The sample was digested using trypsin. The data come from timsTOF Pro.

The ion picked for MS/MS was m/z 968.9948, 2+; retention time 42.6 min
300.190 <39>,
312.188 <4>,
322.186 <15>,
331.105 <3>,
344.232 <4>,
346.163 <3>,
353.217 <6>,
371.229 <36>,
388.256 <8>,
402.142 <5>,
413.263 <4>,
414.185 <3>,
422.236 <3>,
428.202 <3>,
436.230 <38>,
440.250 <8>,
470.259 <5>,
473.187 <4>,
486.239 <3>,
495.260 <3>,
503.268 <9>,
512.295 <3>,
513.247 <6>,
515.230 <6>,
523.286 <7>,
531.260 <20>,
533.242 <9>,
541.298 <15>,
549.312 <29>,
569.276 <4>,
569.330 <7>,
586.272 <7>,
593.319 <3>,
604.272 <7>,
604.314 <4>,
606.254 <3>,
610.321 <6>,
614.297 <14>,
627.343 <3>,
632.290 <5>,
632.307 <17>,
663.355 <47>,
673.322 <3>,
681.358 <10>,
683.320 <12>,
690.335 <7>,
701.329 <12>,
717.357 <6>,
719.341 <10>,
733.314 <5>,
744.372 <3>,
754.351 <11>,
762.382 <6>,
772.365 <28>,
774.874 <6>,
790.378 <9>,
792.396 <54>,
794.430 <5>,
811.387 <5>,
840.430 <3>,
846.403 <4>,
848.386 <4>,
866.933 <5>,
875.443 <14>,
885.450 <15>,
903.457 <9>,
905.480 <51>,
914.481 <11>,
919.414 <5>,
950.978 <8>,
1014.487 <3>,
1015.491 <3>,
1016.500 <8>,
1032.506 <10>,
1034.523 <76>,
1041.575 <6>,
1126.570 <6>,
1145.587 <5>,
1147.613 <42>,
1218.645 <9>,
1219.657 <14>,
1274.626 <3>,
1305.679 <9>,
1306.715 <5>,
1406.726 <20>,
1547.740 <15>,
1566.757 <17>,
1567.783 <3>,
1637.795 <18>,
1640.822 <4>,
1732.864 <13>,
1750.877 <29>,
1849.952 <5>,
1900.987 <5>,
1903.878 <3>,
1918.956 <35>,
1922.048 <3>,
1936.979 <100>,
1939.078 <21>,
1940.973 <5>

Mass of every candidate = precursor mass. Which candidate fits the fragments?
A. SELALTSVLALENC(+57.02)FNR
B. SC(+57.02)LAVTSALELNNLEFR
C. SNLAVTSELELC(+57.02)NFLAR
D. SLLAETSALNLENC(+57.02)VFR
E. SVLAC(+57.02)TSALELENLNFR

Option: E; peptide: SVLAC(+57.02)TSALELENLNFR. Matched b and y ion counts: 2 for A, 16 for B, 1 for C, 2 for D and 25 for E.

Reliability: confident, 99%
Fragment assignments:
ion	m/z
b3	300.190
y2	322.186
b4-H2O	353.217
b4	371.229
y3	436.230
internal LENL	470.259
a5	503.268
b5-H2O	513.247
b5	531.260
y4	549.312
a6	604.314
b6-H2O	614.297
b6	632.307
y5	663.355
b7-H2O	701.329
b7	719.341
a8	762.382
b8-H2O	772.365
y13-H2O 2+	774.874
b8	790.378
y6	792.396
y15-H2O 2+	866.933
b9-H2O	885.450
b9	903.457
y7	905.480
b10-H2O	1014.487
b10-H2O M+1	1015.491
b10	1032.506
y8	1034.523
b11	1145.587
y9	1147.613
y10	1218.645
y10 M+1	1219.657
b12	1274.626
y11	1305.679
y12	1406.726
y13	1566.757
y14	1637.795
y15-H2O	1732.864
y15	1750.877
y16	1849.952
p	1936.979